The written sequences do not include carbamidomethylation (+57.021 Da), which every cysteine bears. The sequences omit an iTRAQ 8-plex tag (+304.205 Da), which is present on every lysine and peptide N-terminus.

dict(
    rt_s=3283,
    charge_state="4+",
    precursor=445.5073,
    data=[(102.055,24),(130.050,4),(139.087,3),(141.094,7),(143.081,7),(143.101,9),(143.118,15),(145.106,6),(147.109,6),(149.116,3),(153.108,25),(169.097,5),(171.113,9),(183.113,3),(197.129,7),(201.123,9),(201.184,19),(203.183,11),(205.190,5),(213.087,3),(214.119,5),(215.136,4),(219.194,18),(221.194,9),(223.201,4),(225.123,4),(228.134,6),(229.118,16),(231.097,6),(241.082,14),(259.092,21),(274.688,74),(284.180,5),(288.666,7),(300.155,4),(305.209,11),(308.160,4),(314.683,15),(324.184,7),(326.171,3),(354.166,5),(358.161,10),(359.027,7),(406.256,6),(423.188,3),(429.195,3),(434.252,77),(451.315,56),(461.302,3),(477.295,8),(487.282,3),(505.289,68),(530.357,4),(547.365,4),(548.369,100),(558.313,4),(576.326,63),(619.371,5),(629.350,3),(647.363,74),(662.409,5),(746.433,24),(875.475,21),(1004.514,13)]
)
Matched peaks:
mz,ion
451.315,y1 +K
548.369,y2 +P
274.688,y2^2
662.409,y3 +N
434.252,b1 +E
505.289,b2 +A
576.326,b3 +A
647.363,b4 +A
746.433,b5 +V
875.475,b6 +E
1004.514,b7 +E
530.357,y2-H2O
487.282,b2-H2O
558.313,b3-H2O
629.350,b4-H2O
406.256,a1
477.295,a2
619.371,a4
143.081,int. AA
143.118,int. AV-CO
171.113,int. AV
201.123,int. VE-CO
214.119,int. AAA
228.134,int. LN
229.118,int. VE
231.097,int. EE-CO
241.082,int. EE-H2O
259.092,int. EE
300.155,int. AVE
358.161,int. VEE
429.195,int. AVEE
102.055,Imm-E
305.209,cleaved tag
What it could be:
  EAAAVEELNPK: 0.99
PTMs: only the fixed ones | Molecular formula: C64[13C]14H131N19[15N]2O25 | Theoretical neutral mass: 1778.0035 Da | Mass error: -1.9 ppm | Explained intensity: 78% | Bonds covered: 10 of 10 | Protein match: Nucleosome assembly protein 1-like 4 (Nap1l4, Q5U2Z3) | Observed mass: 1778.000 Da

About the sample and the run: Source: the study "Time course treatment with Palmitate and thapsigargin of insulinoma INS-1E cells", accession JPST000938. Biological source: Rattus rattus. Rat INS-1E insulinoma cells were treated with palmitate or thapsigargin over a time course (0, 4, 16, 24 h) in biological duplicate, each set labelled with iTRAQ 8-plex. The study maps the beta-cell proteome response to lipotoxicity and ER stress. Sample conditions: material: INS-1E insulinoma cells; strain: INS-1E. The protein sample was treated with trypsin for digestion. Note that the data were acquired on LTQ Orbitrap Velos with HCD fragmentation.